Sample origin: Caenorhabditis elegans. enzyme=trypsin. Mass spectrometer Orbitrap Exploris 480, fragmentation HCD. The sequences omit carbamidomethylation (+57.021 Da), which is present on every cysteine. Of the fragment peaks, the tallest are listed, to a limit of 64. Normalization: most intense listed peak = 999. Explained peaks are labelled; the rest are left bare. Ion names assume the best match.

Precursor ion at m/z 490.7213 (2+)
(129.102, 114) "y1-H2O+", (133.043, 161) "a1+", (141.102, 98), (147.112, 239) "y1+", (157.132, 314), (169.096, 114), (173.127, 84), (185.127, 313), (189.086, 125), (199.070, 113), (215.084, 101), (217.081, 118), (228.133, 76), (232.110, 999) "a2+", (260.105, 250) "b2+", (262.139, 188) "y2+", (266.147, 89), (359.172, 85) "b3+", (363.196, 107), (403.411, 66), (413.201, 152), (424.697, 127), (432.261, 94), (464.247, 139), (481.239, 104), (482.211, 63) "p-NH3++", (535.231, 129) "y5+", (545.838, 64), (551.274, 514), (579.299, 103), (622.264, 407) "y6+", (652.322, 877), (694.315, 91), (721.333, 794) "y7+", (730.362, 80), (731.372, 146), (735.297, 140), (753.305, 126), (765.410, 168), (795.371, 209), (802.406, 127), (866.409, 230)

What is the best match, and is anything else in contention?
  CVVSASDDK (prob. 98%)

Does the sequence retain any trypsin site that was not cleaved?
There are none.

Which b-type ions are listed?
b2 and b3.